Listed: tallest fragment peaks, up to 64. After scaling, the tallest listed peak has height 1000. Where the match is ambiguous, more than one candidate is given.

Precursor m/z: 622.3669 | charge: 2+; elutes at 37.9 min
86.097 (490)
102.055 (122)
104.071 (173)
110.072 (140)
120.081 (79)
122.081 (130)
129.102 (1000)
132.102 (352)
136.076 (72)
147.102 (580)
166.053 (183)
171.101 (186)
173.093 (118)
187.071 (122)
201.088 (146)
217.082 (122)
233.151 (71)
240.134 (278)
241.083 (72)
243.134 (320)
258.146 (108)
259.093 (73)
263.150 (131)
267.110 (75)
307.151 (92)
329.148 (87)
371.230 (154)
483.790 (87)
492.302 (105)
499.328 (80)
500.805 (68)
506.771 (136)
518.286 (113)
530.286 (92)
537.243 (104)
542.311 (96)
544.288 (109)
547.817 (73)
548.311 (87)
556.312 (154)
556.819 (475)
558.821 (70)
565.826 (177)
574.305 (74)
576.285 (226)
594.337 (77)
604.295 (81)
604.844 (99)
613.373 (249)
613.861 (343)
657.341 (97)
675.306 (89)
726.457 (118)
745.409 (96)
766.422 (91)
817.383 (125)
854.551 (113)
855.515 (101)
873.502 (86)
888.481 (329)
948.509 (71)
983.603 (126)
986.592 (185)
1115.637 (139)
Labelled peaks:
y1 +L	132.102
y4 +KEE	518.286
y6 +NI	745.409
y7 +K	873.502
y8 +I	986.592
y9 +E	1115.637
b2 +KE	258.146
b3 +I	371.230
b4 +K	499.328
b5 +N	613.373
b6 +I	726.457
b7 +K	854.551
b8 +E	983.603
b8^2	492.302
b9^2 +E	556.819
y2-H2O	243.134
y7-H2O	855.515
b2-H2O	240.134
b8-NH3^2	483.790
b9-H2O^2	547.817
b9-NH3^2	548.311
precursor-NH3^2	613.861
int(EE-H2O)	241.083
int(EE)	259.093
immonium L/I	86.097
immonium E	102.055
Peptide call: KEIKNIKEEL
Reliability: 99%
Elemental formula: C55H98N14O18
Calculated mass: 1242.7184 Da
Precursor error: +0.7 ppm
Explained intensity: 44%
Bond coverage: 9 of 9
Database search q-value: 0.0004
Protein: TATA element modulatory factor (TMF1, P82094)
Protein's organism: Homo sapiens
Neutral mass: 1242.719 Da
Residues whose order the peaks leave open: none

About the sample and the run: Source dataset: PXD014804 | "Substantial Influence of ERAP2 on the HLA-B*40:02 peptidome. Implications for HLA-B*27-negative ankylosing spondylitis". The material is from Homo sapiens. Conditions of this sample: strain: HMy2.C1R transfected with HLA-B*40:02; material: B lymphoblastoid cells; extract: HLA class I-bound peptides (W6/32 immunoaffinity, acid elution). Peptides analyzed as is, no protease digest. Fragmentation: HCD; instrument: Q Exactive.